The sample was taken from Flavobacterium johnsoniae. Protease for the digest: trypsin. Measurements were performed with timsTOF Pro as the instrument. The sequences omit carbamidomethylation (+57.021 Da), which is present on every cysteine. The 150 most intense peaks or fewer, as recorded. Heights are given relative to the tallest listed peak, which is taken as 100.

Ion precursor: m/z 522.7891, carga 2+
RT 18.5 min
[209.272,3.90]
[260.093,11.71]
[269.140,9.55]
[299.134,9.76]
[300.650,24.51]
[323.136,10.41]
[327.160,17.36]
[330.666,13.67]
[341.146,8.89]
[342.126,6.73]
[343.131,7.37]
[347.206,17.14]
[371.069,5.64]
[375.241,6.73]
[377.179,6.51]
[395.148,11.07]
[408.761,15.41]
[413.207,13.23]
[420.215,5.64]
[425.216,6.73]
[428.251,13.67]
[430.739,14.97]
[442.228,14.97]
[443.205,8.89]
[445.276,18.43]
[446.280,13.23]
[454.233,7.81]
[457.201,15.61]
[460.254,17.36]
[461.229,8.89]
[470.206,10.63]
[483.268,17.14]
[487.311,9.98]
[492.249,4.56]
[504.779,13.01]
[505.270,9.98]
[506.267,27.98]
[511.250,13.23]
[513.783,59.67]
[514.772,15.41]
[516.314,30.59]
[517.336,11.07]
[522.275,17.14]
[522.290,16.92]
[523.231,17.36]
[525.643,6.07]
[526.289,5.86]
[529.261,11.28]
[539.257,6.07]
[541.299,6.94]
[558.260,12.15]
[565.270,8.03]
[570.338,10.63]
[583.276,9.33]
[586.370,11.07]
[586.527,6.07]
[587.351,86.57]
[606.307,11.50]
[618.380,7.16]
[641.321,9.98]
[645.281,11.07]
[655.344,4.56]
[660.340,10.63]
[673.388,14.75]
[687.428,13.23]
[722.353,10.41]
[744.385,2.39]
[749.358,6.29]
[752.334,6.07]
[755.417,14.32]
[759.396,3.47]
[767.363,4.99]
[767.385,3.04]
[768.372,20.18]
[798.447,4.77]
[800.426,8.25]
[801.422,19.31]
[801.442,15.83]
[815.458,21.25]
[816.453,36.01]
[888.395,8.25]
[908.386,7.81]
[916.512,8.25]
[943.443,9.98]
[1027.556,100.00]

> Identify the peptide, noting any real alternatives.
QTEVAAANIK [secure, 99%]

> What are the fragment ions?
m/z 341.146: b3-H2O
m/z 342.126: b3-NH3
m/z 428.251: y4-NH3
m/z 445.276: y4
m/z 511.250: b5-H2O
m/z 513.783: prec-H2O++
m/z 516.314: y5
m/z 529.261: b5
m/z 583.276: b6-NH3
m/z 587.351: y6
m/z 767.363: b8-H2O
m/z 815.458: y8
m/z 916.512: y9

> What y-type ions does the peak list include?
y4, y5, y6, y8 and y9.

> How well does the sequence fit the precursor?
Calc. m/z 522.7878, error +2.4 ppm.

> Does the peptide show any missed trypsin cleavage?
Missed cleavages: none.